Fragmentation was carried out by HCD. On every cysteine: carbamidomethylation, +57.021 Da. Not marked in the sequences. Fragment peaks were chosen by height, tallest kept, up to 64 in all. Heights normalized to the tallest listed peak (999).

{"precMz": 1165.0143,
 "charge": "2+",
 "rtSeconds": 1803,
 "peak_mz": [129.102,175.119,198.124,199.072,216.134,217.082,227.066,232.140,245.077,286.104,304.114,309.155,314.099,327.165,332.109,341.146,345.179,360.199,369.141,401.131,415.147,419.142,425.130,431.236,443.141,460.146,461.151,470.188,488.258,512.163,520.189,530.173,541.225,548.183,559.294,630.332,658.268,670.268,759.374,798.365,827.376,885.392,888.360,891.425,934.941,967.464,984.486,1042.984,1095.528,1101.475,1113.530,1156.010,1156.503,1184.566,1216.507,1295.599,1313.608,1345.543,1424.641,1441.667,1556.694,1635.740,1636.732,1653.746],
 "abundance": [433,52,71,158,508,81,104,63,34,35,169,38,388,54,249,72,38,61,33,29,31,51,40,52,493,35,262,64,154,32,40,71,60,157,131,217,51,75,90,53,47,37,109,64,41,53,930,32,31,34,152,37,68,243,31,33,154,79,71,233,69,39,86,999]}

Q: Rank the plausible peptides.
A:
1. (ac)-SDSESKPDQEAEPQEAAGAQGR - 99%

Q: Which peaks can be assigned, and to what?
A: 175.12 y1 | 232.14 y2 | 360.20 y3 | 431.24 y4 | 488.26 y5 | 559.29 y6 | 630.33 y7 | 759.37 y8 | 984.49 y10 | 1113.53 y11 | 1184.57 y12 | 1313.61 y13 | 1441.67 y14 | 1556.69 y15 | 1653.75 y16 | 827.38 y16²⁺ | 891.43 y17²⁺ | 934.94 y18²⁺ | 1042.98 y20²⁺ | 245.08 b2 | 332.11 b3 | 461.15 b4 | 548.18 b5 | 888.36 b8 | 1216.51 b11 | 1345.54 b12 | 967.46 y10-NH3 | 1095.53 y11-H2O | 1295.60 y13-H2O | 1424.64 y14-NH3 | 1635.74 y16-H2O | 1636.73 y16-NH3 | 227.07 b2-H2O | 314.10 b3-H2O | 443.14 b4-H2O | 530.17 b5-H2O | 658.27 b6-H2O | 217.08 a2 | 304.11 a3 | 520.19 a5 | 1156.01 precursor-H2O²⁺ | 1156.50 precursor-NH3²⁺ | 198.12 internal-SK-H2O | 216.13 internal-SK | 327.17 internal-ESK-H2O | 341.15 internal-PDQ | 345.18 internal-ESK | 419.14 internal-DSES | 470.19 internal-PDQE | 541.23 internal-PDQEA | 670.27 internal-PDQEAE

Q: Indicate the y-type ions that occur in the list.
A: y1, y2, y3, y4, y5, y6, y7, y8, y10, y11, y12, y13, y14, y15, y16, y17, y18 and y20.